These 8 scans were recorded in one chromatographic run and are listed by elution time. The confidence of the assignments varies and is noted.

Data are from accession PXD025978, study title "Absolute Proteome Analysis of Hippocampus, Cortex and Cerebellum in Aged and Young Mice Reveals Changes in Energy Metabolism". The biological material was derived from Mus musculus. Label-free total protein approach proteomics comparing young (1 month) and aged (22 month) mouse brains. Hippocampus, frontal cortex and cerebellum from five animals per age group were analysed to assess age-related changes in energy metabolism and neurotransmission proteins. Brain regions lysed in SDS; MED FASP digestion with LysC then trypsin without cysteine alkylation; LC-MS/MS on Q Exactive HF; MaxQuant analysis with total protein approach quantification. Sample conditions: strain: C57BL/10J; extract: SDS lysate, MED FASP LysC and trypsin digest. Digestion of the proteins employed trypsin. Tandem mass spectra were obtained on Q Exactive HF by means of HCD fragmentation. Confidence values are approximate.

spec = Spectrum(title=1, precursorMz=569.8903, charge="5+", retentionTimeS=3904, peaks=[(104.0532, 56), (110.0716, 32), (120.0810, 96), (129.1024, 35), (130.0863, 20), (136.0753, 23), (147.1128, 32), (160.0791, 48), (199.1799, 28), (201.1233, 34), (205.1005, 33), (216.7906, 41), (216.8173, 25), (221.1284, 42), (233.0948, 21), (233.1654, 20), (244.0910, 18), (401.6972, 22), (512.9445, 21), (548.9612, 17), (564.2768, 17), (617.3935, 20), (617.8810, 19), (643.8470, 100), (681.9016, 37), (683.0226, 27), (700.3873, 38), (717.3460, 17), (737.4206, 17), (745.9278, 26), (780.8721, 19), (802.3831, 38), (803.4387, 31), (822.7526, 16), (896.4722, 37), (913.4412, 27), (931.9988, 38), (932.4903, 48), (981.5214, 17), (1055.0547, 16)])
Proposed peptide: MTFYGHFVAGEDQESIRPLIRHNK, very likely
Modified residues: none; Chemical formula: C127H193N37O36S; Species: Mus musculus; Stretches of unproven order: M1-T2, Y4-H6, G10-E11, E14-N23
Peaks accounted for:
104.05,imm M
110.07,imm H
120.08,imm F
129.10,y1-H2O+
130.09,y1-NH3+
136.08,imm Y
147.11,y1+
201.12,int(SI)
205.10,a2+
233.09,b2+
244.09,int(DQ)
681.90,y11++
737.42,y12-NH3++
745.93,y12++
803.44,y13++
822.75,y21+++
896.47,y15++
932.00,y16++
981.52,y17++
1055.05,y18++

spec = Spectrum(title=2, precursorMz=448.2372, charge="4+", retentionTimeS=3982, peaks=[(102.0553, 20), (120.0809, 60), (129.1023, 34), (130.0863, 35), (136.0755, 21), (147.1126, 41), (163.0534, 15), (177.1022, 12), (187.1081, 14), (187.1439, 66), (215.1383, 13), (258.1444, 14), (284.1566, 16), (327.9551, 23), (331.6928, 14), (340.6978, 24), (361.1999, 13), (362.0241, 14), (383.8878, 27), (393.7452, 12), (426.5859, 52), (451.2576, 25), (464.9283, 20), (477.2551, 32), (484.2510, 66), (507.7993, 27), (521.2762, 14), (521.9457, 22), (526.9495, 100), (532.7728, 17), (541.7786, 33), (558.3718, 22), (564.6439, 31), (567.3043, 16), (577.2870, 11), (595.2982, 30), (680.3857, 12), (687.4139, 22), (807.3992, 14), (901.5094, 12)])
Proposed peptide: GFRFSLEGSRLTYEK, very likely
Modified residues: none; Chemical formula: C81H124N22O24; Species: Mus musculus; Stretches of unproven order: G1-R3, F4-S5, G8-E14
Peaks accounted for:
102.06,imm E
120.08,imm F
129.10,y1-H2O+
130.09,y1-NH3+
136.08,imm Y
147.11,y1+
177.10,a2+
258.14,y2-H2O+
361.20,b3+
477.26,y8++
532.77,y9-H2O++
541.78,y9++
567.30,a5+
577.29,b5-H2O+
595.30,b5+

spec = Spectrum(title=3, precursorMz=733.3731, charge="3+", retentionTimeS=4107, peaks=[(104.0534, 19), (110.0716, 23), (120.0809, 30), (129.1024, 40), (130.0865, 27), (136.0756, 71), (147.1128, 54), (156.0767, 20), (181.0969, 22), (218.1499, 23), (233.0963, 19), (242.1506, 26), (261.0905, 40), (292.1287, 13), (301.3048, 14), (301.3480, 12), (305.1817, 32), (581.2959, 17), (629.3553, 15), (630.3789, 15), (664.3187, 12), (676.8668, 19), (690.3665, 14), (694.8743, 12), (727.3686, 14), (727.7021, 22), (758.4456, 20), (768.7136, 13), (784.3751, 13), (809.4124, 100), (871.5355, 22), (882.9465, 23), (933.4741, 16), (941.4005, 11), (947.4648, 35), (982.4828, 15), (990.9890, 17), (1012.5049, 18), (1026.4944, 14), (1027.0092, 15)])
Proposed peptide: GLYRRGEAQLLMNDFESAK, very likely
Modified residues: none; Chemical formula: C95H152N28O30S; Species: Mus musculus; Stretches of unproven order: G1-L11, N13-D14
Peaks accounted for:
104.05,imm M
120.08,imm F
129.10,y1-H2O+
130.09,y1-NH3+
136.08,imm Y
147.11,y1+
218.15,y2+
242.15,int(QL)
305.18,y3+
581.30,y5+
629.36,b11++
694.87,b12++
727.37,precursor-H2O+++
727.70,precursor-NH3+++
809.41,b14++
882.95,b15++
941.40,y8+
947.46,b16++
990.99,b17++
1026.49,b18++

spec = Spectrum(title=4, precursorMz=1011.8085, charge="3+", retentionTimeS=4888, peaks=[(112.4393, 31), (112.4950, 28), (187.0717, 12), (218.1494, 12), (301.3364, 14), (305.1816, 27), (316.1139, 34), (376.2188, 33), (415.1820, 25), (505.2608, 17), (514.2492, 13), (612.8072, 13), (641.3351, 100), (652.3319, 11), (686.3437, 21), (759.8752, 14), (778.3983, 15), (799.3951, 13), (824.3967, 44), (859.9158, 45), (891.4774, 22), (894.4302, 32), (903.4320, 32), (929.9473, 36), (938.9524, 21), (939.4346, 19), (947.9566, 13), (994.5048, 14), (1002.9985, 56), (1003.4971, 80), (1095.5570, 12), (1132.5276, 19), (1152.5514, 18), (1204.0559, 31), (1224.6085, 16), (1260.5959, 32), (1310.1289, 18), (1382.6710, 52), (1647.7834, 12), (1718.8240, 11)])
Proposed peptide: DAEVVLCGGTESMSQSPYCVRNVRFGTK, very likely
Modified residues: none; Chemical formula: C127H205N37O43S3; Species: Mus musculus; Stretches of unproven order: D1-A2, G8-F25, G26-K28
Peaks accounted for:
187.07,b2+
305.18,y3+
316.11,b3+
415.18,b4+
514.25,b5+
1152.55,y21++
1204.06,y22++
1260.60,y23++
1310.13,y24++
Probable co-eluting peptide: GRQLADHLGFEFFEASAK [z=2] - y2+ 218.15, y4+ 376.22, y5+ 505.26, b6+ 641.34, y6+ 652.33, b7+ 778.40, y7+ 799.40, b8+ 891.48, y10+ 1132.53, b11+ 1224.61, y12+ 1382.67, b14+ 1647.78, b15+ 1718.82

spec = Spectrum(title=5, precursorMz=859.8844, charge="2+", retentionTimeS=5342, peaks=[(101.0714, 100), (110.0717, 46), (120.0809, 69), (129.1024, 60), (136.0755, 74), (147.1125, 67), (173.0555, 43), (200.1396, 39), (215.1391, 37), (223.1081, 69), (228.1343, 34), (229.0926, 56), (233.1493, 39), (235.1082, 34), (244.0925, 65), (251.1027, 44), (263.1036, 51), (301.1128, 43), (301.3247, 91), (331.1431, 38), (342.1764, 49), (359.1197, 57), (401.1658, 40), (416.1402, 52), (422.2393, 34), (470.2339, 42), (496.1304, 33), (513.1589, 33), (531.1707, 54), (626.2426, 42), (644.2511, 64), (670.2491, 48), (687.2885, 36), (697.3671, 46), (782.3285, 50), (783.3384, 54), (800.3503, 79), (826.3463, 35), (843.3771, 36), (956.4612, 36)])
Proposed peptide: GDQDDLGVNCLQNNLT, very likely
Modified residues: none; Chemical formula: C68H111N21O29S; Species: Mus musculus; Stretches of unproven order: G1-D2, G7-N14, L15-T16
Peaks accounted for:
101.07,imm Q
173.06,b2+
215.14,y2-H2O+
233.15,y2+
301.11,b3+
331.14,int(NCL)
342.18,int(NNL)
359.12,int(DQD)
401.17,int(DDLG)
416.14,b4+
470.23,int(LQNN)
513.16,b5-H2O+
531.17,b5+
626.24,b6-H2O+
644.25,b6+
782.33,b8-H2O+

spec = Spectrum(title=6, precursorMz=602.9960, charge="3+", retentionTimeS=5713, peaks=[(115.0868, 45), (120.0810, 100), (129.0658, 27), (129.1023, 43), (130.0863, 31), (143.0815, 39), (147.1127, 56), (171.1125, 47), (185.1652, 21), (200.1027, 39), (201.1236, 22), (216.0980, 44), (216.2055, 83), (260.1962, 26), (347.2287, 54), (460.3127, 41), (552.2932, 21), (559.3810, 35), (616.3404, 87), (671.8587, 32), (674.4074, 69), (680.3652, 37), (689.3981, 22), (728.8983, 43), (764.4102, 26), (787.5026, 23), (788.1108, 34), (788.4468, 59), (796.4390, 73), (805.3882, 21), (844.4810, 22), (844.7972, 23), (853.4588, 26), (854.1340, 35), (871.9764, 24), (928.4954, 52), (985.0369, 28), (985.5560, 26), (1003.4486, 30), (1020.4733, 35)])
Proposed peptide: TNGLRTDFDLDVISLK, very likely
Modified residues: none; Chemical formula: C79H131N21O27; Species: Mus musculus; Stretches of unproven order: G3-D9
Peaks accounted for:
120.08,imm F
129.10,y1-H2O+
130.09,y1-NH3+
147.11,y1+
171.11,int(GL)
201.12,int(IS)
216.10,b2+
260.20,y2+
347.23,y3+
460.31,y4+
559.38,y5+
674.41,y6+
796.44,y14++
853.46,y15++
1003.45,b9-NH3+
1020.47,b9+

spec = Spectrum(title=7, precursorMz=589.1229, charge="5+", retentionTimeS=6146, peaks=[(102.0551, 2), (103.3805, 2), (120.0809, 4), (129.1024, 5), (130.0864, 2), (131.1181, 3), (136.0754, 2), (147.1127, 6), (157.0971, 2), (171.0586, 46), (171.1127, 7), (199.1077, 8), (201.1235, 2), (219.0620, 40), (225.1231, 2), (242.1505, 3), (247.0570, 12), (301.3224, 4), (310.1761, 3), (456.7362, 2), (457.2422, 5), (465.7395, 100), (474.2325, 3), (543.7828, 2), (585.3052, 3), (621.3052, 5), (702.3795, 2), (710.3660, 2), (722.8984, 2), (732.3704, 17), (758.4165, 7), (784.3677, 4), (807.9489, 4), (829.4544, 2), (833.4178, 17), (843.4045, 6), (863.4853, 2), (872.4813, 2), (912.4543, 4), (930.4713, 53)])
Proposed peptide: IQPRVISFEEQVASIRQHLASIYEK, very likely
Modified residues: none; Chemical formula: C132H213N37O39; Species: Mus musculus; Stretches of unproven order: I1-Q2, P3-Q11, S14-L19, A20-E24
Peaks accounted for:
102.06,imm E
120.08,imm F
129.10,y1-H2O+
130.09,y1-NH3+
136.08,imm Y
147.11,y1+
225.12,b2-NH3+
242.15,b2+
710.37,y6+
722.90,y12++
758.42,y13++
807.95,y14++

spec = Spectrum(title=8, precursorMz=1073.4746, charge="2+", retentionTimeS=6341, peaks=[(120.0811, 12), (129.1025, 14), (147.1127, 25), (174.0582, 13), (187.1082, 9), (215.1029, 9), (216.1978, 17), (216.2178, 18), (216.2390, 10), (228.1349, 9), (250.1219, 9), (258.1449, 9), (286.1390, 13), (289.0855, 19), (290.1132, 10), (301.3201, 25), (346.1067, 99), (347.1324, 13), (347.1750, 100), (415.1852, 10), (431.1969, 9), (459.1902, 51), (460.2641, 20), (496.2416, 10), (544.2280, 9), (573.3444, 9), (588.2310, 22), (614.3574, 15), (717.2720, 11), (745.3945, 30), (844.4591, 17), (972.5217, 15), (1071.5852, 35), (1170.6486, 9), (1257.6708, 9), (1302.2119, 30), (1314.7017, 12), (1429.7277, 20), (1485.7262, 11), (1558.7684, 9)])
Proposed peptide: GSMWDQLEDAAMETFSLSK, toss-up
Peaks accounted for:
120.08,imm F
129.10,y1-H2O+
147.11,y1+